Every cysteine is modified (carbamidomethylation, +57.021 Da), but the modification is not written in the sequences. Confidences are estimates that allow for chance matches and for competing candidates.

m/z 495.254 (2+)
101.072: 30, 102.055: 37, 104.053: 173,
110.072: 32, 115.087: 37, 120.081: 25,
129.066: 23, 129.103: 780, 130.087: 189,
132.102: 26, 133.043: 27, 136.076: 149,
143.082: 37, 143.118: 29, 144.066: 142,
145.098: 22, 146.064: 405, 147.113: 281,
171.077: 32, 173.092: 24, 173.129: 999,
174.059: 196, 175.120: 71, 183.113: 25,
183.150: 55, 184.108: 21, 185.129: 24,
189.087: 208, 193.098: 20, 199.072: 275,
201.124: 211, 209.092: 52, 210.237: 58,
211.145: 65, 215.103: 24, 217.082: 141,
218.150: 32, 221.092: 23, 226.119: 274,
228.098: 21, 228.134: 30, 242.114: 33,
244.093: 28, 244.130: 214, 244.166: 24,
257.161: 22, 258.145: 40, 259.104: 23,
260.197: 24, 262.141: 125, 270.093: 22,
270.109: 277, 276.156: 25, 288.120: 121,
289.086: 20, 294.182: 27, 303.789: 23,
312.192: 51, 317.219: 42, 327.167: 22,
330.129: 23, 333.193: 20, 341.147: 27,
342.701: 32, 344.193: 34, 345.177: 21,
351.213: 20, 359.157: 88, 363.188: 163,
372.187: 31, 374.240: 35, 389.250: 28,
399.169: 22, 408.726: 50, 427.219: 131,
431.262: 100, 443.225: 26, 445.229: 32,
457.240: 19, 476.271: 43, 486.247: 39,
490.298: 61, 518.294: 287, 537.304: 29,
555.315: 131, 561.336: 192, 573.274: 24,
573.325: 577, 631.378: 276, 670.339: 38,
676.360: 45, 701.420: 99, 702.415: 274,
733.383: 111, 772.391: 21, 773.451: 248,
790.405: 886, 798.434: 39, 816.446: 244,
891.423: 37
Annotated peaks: 147.113 [y1], 262.141 [y2], 363.188 [y3], 476.271 [y4], 573.325 [y5], 701.420 [y6], 351.213 [y6++], 816.446 [y7], 408.726 [y7++], 174.059 [b1], 289.086 [b2], 129.103 [y1-H2O], 130.087 [y1-NH3], 244.130 [y2-H2O], 345.177 [y3-H2O], 555.315 [y5-H2O], 342.701 [y6-NH3++], 798.434 [y7-H2O], 399.169 [b3-H2O], 146.064 [a1], 486.247 [parent-H2O++], 294.182 [internal PLT-H2O], 312.192 [internal PLT], 427.219 [internal PLTD], 104.053 [imm. M]
Peptide: [Acetyl]-MDKPLTDK (0.99)
Modified residues: acetylation on the N-terminus | Calculated mass: 988.4899 Da | Intensity explained: 37% | Cleavages seen: 7 of 7 | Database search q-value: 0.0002 | Protein: Myosin-2 essential light chain-like (LOC116306084, A0A6P8IXX1) | Residues the ladder does not order: none
Probable co-eluting peptide: DTAALSGGGIK (2+, m/z 495.27): 217.082 [b2], 260.197 [y2], 288.120 [b3], 317.219 [y3], 359.157 [b4], 374.240 [y4], 431.262 [y5], 518.294 [y6], 631.378 [y7], 702.415 [y8], 773.451 [y9]

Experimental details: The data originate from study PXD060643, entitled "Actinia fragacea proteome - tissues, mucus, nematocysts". Taxon: Actinia fragacea. Experimental condition: extract: SDT buffer protein extract, trypsin digest. Digestion of the proteins employed trypsin. Instrument: Q Exactive HF; fragmentation: HCD.